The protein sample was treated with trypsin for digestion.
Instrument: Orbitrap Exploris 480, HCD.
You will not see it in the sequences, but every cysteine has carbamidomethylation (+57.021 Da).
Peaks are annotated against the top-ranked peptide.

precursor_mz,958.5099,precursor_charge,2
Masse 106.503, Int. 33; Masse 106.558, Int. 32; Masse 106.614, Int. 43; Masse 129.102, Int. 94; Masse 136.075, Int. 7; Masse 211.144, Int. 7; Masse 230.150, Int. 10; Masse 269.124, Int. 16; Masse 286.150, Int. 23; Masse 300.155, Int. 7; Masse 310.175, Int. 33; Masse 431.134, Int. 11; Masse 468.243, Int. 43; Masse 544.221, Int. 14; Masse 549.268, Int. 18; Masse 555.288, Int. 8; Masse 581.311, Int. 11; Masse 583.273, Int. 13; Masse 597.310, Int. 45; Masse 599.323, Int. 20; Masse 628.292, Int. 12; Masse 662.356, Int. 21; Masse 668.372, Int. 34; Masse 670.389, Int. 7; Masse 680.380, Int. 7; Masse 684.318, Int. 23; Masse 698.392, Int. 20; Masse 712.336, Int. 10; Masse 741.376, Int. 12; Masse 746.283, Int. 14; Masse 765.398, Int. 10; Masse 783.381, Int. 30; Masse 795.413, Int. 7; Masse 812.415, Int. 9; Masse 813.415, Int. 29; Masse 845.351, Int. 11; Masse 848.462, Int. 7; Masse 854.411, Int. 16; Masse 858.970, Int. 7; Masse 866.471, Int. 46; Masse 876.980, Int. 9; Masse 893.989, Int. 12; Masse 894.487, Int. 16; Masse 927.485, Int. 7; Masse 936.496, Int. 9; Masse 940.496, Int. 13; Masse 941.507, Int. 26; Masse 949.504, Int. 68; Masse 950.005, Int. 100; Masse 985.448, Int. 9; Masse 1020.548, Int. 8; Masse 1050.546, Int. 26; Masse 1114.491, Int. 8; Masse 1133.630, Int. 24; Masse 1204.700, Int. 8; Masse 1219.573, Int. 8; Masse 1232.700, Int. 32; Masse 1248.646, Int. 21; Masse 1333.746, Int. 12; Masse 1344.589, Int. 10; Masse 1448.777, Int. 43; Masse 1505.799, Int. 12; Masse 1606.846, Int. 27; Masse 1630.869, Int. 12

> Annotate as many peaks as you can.
* 310.175 = y2
* 468.243 = y4
* 583.273 = y5
* 684.318 = y6
* 783.381 = y7
* 1050.546 = y10
* 1248.646 = y12
* 1630.869 = y16
* 893.989 = y17++
* 286.150 = b2
* 555.288 = b5
* 668.372 = b6
* 866.471 = b8
* 1020.548 = b10
* 1133.630 = b11
* 1232.700 = b12
* 1333.746 = b13
* 1448.777 = b14
* 1505.799 = b15
* 1606.846 = b16
* 269.124 = b2-NH3
* 848.462 = b8-H2O
* 795.413 = b16-NH3++
* 858.970 = b17-H2O++
* 1204.700 = a12
* 949.504 = precursor-H2O++
* 950.005 = precursor-NH3++
* 211.144 = internal LP
* 230.150 = internal TK
* 136.075 = immonium Y
* 894.487 = y17++ M+1

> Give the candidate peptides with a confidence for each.
ERPATLPTPGIVTDGTKY (prob. 99%)